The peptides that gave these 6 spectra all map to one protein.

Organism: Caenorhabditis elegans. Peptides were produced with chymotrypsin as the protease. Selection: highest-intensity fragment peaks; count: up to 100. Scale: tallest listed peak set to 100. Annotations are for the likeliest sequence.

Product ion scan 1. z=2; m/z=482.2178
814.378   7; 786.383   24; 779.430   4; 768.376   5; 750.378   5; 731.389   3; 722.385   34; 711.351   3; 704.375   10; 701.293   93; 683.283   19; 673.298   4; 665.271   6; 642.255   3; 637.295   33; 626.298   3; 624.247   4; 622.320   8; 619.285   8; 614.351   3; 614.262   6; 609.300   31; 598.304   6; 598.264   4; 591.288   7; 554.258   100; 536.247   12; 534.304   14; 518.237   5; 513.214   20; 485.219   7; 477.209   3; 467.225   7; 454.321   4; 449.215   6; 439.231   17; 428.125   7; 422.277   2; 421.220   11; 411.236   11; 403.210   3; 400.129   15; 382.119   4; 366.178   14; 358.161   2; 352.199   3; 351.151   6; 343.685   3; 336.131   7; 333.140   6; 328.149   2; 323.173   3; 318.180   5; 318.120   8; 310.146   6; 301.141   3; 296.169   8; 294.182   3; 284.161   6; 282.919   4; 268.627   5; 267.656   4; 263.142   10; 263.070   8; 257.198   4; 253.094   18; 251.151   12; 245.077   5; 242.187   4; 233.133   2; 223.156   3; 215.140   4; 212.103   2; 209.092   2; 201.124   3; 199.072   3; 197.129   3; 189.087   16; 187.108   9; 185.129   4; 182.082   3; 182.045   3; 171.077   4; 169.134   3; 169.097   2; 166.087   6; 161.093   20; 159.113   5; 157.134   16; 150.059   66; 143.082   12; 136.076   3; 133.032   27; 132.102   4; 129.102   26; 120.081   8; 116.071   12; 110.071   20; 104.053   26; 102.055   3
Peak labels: 150.059 (y1 +M) | 263.142 (y2 +I) | 189.087 (b2 +ST) | 439.231 (b4 +LH) | 554.258 (b5 +D) | 701.293 (b6 +M[Oxidation]) | 351.151 (b6²⁺) | 814.378 (b7 +I) | 598.264 (y5-CH4SO) | 711.351 (y6-CH4SO) | 171.077 (b2-H2O) | 284.161 (b3-H2O) | 421.220 (b4-H2O) | 536.247 (b5-H2O) | 268.627 (b5-H2O²⁺) | 637.295 (b6-CH4SO) | 683.283 (b6-H2O) | 750.378 (b7-CH4SO) | 161.093 (a2) | 411.236 (a4) | 673.298 (a6) | 786.383 (a7) | 197.129 (int TL-H2O) | 215.140 (int TL) | 223.156 (int LH-CO) | 251.151 (int LH) | 253.094 (int HD) | 263.070 (int DM[Oxidation]) | 352.199 (int TLH) | 366.178 (int LHD) | 400.129 (int HDM[Oxidation]) | 467.225 (int TLHD) | 513.214 (int LHDM[Oxidation]) | 104.053 (immonium M) | 110.071 (immonium H)
Possible identities:
  STLHDM[Oxidation]IM: 99%

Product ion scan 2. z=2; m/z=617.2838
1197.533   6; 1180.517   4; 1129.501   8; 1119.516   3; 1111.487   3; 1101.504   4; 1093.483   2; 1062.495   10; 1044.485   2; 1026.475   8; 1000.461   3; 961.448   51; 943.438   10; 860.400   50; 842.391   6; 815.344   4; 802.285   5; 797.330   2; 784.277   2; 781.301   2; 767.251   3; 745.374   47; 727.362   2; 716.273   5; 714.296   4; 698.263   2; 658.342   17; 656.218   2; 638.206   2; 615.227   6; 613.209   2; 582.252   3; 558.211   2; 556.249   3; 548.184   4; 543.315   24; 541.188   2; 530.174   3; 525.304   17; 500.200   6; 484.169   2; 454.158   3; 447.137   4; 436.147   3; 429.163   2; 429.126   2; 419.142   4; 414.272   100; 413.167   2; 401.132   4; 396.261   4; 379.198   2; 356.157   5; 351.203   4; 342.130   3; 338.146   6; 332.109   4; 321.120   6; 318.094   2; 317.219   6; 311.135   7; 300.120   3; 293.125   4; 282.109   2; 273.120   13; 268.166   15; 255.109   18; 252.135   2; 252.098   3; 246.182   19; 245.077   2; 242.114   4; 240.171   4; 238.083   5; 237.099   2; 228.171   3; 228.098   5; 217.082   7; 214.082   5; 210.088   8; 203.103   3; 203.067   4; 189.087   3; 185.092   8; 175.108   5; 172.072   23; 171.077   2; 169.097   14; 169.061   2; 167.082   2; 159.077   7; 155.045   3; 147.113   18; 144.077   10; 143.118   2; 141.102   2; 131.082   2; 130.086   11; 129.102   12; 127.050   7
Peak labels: 147.113 (y1 +K) | 246.182 (y2 +V) | 317.219 (y3 +A) | 414.272 (y4 +P) | 543.315 (y5 +E) | 658.342 (y6 +D) | 745.374 (y7 +S) | 860.400 (y8 +D) | 961.448 (y9 +T) | 1062.495 (y10 +T) | 1119.516 (y11 +G) | 172.072 (b2 +NG) | 273.120 (b3 +T) | 129.102 (y1-H2O) | 130.086 (y1-NH3) | 228.171 (y2-H2O) | 396.261 (y4-H2O) | 525.304 (y5-H2O) | 727.362 (y7-H2O) | 842.391 (y8-H2O) | 943.438 (y9-H2O) | 1044.485 (y10-H2O) | 1101.504 (y11-H2O) | 155.045 (b2-NH3) | 255.109 (b3-H2O) | 356.157 (b4-H2O) | 558.211 (b6-H2O) | 802.285 (b8-H2O) | 144.077 (a2) | 131.082 (int GT-CO) | 141.102 (int PA-CO) | 159.077 (int GT) | 169.097 (int PA) | 175.108 (int TT-CO) | 185.092 (int TT-H2O) | 189.087 (int TD-CO) | 203.067 (int DS) | 203.103 (int TT) | 217.082 (int TD) | 245.077 (int DE) | 268.166 (int PAV) | 318.094 (int DSD) | 332.109 (int SDE) | 342.130 (int DEP) | 413.167 (int DEPA) | 419.142 (int TDSD) | 429.163 (int SDEP) | 447.137 (int DSDE)
Possible identities:
  NGTTDSDEPAVK: 99%

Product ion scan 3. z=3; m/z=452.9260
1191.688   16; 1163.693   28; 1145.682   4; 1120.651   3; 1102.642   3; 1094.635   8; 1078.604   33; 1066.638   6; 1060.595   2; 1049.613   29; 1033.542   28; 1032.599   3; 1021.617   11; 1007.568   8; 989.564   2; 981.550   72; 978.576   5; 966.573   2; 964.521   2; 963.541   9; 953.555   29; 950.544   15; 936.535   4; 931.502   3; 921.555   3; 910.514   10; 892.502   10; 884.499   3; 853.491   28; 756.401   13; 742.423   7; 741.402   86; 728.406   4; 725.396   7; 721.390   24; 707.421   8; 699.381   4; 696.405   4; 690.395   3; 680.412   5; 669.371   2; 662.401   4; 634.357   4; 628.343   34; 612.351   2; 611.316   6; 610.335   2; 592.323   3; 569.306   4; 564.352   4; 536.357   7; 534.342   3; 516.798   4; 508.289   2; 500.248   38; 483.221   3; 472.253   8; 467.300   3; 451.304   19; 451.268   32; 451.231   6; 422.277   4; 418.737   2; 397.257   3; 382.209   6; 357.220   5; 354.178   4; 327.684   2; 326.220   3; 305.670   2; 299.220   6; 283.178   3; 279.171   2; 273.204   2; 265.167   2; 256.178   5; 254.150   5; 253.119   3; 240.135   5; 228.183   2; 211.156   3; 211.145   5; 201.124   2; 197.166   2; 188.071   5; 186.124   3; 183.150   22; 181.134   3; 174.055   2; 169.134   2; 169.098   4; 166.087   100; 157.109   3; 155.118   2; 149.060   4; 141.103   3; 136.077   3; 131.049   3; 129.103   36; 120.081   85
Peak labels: 166.087 (y1 +F) | 279.171 (y2 +I) | 256.178 (b2 +RV) | 500.248 (b4 +DE) | 628.343 (b5 +K) | 725.396 (b6 +P) | 853.491 (b7 +K) | 910.514 (b8 +G) | 981.550 (b9 +A) | 1078.604 (b10 +P) | 1191.688 (b11 +I) | 592.323 (y11-NH3²⁺) | 120.081 (b2-NH3²⁺) | 354.178 (b3-NH3) | 483.221 (b4-NH3) | 610.335 (b5-H2O) | 611.316 (b5-NH3) | 305.670 (b5-H2O²⁺) | 418.737 (b7-NH3²⁺) | 892.502 (b8-H2O) | 963.541 (b9-H2O) | 964.521 (b9-NH3) | 1060.595 (b10-H2O) | 228.183 (a2) | 472.253 (a4) | 953.555 (a9) | 1163.693 (a11) | 141.103 (int AP-CO) | 169.098 (int AP) | 183.150 (int PI-CO) | 186.124 (int KG) | 211.145 (int PI) | 283.178 (int PKG) | 451.268 (int PKGAP) | 564.352 (int PKGAPI)
Possible identities:
  RVDEKPKGAPIF: 99%

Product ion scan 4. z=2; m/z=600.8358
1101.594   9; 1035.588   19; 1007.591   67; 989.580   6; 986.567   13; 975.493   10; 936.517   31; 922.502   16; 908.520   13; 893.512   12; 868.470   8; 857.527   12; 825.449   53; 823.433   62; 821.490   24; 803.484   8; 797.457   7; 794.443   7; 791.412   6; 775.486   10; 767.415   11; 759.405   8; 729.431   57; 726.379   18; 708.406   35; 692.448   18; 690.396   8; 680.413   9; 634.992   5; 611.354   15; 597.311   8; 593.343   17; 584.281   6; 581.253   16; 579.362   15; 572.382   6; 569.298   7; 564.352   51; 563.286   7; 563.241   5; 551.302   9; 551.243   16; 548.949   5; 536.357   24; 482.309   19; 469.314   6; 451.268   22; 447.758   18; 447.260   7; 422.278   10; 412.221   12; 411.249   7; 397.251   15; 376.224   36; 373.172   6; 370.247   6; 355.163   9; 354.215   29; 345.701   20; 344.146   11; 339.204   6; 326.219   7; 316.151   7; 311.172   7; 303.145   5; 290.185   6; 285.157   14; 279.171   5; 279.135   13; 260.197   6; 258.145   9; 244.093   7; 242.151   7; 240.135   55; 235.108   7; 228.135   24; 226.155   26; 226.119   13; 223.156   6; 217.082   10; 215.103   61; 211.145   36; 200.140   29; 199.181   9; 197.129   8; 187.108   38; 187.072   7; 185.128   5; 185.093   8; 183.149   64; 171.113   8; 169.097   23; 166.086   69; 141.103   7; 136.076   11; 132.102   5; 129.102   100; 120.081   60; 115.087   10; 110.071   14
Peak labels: 166.086 (y1 +F) | 279.171 (y2 +I) | 376.224 (y3 +P) | 447.260 (y4 +A) | 729.431 (y7 +PKG) | 857.527 (y8 +K) | 986.567 (y9 +E) | 1101.594 (y10 +D) | 551.302 (y10²⁺) | 215.103 (b2 +VD) | 344.146 (b3 +E) | 569.298 (b5 +KP) | 825.449 (b8 +KGA) | 922.502 (b9 +P) | 1035.588 (b10 +I) | 187.108 (a2) | 316.151 (a3) | 797.457 (a8) | 1007.591 (a10) | 226.119 (int GAP) | 339.204 (int GAPI) | 354.215 (int PKGA) | 355.163 (int DEK-H2O) | 373.172 (int DEK) | 451.268 (int PKGAP) | 564.352 (int PKGAPI) | 120.081 (immonium F)
Possible identities:
  VDEKPKGAPIF: 99%

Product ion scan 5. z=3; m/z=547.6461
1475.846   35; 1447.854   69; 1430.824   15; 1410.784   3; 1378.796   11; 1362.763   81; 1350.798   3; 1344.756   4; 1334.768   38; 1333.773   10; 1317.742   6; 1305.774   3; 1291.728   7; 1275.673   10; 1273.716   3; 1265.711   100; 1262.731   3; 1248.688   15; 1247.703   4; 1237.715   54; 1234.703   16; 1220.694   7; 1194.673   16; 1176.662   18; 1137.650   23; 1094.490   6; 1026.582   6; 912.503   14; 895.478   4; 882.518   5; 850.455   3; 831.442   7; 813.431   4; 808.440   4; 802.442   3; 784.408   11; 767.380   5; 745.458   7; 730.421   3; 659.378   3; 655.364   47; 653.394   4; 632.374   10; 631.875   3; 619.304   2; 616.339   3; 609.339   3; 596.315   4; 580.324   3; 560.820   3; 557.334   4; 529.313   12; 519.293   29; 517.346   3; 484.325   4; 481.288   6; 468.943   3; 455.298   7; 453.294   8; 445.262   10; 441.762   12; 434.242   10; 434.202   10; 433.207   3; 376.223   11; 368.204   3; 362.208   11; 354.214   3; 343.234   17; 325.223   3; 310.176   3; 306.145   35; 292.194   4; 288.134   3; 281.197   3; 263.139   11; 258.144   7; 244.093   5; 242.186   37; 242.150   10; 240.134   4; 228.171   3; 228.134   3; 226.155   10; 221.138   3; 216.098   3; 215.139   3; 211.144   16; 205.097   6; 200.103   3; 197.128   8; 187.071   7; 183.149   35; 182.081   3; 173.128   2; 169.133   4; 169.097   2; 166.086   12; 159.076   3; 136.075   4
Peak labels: 166.086 (y1 +F) | 376.223 (y3 +PI) | 632.374 (y6 +KGA) | 221.138 (b3²⁺ +RQR) | 655.364 (b5 +VD) | 784.408 (b6 +E) | 912.503 (b7 +K) | 1137.650 (b9 +PK) | 1194.673 (b10 +G) | 1265.711 (b11 +A) | 1362.763 (b12 +P) | 1475.846 (b13 +I) | 767.380 (b6-NH3) | 895.478 (b7-NH3) | 560.820 (b9-NH3²⁺) | 1176.662 (b10-H2O) | 1247.703 (b11-H2O) | 1248.688 (b11-NH3) | 1344.756 (b12-H2O) | 1237.715 (a11) | 1334.768 (a12) | 1447.854 (a13) | 354.214 (int PKGA)
Possible identities:
  RQRVDEKPKGAPIF: 99%

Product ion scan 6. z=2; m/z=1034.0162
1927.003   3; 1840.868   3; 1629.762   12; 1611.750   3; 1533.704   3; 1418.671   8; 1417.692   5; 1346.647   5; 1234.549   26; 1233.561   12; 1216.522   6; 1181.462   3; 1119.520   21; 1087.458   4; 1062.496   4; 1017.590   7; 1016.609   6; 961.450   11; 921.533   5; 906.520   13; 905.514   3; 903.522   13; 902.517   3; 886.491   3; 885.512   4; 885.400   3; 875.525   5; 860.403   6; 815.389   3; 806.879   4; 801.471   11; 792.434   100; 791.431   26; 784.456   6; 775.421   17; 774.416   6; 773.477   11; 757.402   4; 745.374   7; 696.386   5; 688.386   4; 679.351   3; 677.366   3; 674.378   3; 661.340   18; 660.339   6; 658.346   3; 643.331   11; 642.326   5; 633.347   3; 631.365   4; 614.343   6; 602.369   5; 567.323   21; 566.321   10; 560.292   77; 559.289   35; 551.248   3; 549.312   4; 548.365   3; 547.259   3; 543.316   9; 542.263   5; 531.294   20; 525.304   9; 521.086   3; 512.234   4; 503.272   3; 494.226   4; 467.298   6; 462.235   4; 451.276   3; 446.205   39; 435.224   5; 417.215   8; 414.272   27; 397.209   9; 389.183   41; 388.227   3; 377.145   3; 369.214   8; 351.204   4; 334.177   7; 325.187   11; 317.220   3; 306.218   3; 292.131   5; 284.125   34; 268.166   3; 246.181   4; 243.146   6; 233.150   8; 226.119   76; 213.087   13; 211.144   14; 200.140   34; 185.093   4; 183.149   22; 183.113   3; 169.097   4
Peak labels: 246.181 (y2 +VK) | 317.220 (y3 +A) | 414.272 (y4 +P) | 543.316 (y5 +E) | 658.346 (y6 +D) | 745.374 (y7 +S) | 860.403 (y8 +D) | 961.450 (y9 +T) | 1062.496 (y10 +T) | 1119.520 (y11 +G) | 1233.561 (y12 +N) | 1346.647 (y13 +L) | 1417.692 (y14 +A) | 1629.762 (y16 +PD) | 815.389 (y16²⁺) | 325.187 (b3 +NIP) | 525.304 (y5-H2O) | 1611.750 (y16-H2O) | 806.879 (y16-NH3²⁺) | 200.140 (a2)
Possible identities:
  NIPIPDALNGTTDSDEPAVK: 99%

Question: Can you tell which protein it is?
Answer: Proteasome activator complex subunit 3 (psme-3, Q95PZ7).

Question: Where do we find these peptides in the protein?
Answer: NIPIPDALNGTTDSDEPAVK (63-82), NGTTDSDEPAVK (71-82), RQRVDEKPKGAPIF (83-96), RVDEKPKGAPIF (85-96), VDEKPKGAPIF (86-96), STLHDMIM (223-230).

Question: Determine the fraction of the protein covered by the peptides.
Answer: 17%, that is 42 of 248 residues.